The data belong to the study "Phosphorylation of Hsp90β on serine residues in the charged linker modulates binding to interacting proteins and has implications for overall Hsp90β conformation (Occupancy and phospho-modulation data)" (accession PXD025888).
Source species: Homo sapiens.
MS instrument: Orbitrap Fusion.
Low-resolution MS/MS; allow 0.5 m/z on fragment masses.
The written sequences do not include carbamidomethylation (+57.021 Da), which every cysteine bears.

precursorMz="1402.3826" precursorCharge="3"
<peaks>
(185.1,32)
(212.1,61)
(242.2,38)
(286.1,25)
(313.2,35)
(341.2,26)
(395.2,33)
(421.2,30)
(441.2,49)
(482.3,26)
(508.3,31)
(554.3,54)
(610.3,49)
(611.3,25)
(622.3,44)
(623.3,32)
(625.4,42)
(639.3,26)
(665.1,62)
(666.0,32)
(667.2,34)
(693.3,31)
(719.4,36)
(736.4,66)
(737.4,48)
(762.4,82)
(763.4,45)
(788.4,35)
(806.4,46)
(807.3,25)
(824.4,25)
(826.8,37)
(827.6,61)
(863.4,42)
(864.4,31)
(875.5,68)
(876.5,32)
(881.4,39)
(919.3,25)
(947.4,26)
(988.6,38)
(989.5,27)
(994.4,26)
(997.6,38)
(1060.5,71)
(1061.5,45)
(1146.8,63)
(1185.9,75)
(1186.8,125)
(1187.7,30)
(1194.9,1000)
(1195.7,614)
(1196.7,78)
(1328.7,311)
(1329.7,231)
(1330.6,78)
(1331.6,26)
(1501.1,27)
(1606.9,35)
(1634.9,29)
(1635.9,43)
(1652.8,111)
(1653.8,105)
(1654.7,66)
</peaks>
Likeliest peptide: unknown
Observed mass: 4204.126 Da